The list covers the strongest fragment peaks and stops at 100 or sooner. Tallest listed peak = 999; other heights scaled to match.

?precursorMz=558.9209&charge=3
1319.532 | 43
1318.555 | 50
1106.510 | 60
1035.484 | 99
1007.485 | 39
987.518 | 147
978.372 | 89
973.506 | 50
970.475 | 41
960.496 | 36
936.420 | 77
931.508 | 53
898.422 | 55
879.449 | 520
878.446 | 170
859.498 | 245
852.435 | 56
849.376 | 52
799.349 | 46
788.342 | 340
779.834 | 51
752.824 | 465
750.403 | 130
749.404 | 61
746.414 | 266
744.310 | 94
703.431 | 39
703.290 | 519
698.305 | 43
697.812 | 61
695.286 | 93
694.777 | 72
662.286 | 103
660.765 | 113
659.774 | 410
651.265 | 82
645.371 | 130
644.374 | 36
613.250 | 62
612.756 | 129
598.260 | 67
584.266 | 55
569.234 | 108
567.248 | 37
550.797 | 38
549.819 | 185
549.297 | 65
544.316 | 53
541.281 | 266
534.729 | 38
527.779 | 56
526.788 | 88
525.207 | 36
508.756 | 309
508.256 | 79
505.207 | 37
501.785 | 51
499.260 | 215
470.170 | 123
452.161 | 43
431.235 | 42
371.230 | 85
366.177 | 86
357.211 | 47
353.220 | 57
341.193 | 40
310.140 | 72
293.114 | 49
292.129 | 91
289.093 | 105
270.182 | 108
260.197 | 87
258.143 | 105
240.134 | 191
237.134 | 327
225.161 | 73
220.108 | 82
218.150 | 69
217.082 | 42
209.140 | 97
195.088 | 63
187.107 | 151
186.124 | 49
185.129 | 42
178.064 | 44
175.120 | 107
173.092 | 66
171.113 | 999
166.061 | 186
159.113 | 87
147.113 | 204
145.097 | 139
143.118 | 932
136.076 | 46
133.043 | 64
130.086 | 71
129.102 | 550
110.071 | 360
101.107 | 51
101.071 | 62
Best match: VAVSPSRPC[+57.0215]NHC[+57.0215]QY
Confidence in the match: almost certain
Runners-up: none
Monoisotopic mass: 1673.7402 Da
Bond coverage: 6 of 13
Observed mass: 1673.741 Da
Cleavage: one end was not made by the enzyme
Order taken from the database: P5-H11, Q13-Y14
Peak assignments:
imm. Q: 101.071
imm. H: 110.071
imm. C(cam): 133.043
imm. Y: 136.076
a2: 143.118
b2: 171.113
internal AVS-H2O: 240.134
internal AVS: 258.143
b3: 270.182
y2-H2O: 292.129
y2-NH3: 293.114
y2: 310.140
internal PSR: 341.193
b4: 357.211
y3-H2O: 452.161
y3: 470.170
y10-NH3^2+: 651.265
y10^2+: 659.774
y11-NH3^2+: 694.777
y11^2+: 703.290
y12-NH3^2+: 744.310
y12^2+: 752.824
y13-NH3^2+: 779.834
y13^2+: 788.342

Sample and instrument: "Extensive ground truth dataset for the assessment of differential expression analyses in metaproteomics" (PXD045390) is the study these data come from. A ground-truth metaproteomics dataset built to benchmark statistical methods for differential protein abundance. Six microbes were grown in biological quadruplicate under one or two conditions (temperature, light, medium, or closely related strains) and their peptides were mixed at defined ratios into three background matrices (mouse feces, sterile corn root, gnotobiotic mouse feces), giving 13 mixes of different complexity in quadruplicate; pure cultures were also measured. The sample was digested using trypsin. Fragmentation by HCD; spectra measured on Orbitrap Exploris 480.